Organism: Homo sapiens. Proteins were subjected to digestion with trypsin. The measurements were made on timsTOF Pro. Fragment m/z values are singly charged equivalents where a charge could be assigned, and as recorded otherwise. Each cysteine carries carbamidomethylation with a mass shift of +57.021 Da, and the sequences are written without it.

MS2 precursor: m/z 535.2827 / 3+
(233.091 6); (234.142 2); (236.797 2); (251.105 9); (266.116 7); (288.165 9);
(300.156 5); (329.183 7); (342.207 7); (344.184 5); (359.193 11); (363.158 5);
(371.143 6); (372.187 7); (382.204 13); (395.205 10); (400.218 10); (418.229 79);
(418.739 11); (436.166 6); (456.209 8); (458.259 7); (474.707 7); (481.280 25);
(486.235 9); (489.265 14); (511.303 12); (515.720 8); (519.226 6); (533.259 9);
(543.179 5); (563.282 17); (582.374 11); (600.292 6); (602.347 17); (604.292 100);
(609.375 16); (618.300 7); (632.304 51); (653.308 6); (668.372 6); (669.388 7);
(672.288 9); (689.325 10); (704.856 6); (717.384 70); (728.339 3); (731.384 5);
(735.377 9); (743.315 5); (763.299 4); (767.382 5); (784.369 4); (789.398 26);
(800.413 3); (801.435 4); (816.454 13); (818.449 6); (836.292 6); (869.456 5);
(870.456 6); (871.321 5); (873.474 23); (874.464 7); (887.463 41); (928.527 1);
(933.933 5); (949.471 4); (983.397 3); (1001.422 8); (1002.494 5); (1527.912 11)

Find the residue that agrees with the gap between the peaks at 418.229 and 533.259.
Gap: 115.030 | Match: aspartate (D) | Residue mass: 115.027

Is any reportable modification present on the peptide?
No, there is none to report.

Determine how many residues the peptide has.
The peptide has 15 residues.

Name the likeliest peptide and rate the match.
#1 DYKPQVGVIADPSSK (prob. 0.99)

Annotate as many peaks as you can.
234.142 [y2]; 418.229 [y4]; 533.259 [y5]; 604.292 [y6]; 717.384 [y7]; 359.193 [y7 2+]; 816.454 [y8]; 873.474 [y9]; 632.304 [b5]; 731.384 [b6]; 887.463 [b8]; 400.218 [y4-H2O]; 486.235 [b4-H2O]; 869.456 [b8-H2O]; 251.105 [a2]; 300.156 [int. IAD]; 481.280 [int. PQVGV]

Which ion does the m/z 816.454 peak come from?
m/z 816.454 = y8; the last 8 residues (VIADPSSK), charge 1+.

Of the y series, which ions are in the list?
y2, y4, y5, y6, y7, y8 and y9.

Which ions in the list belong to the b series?
b5, b6 and b8.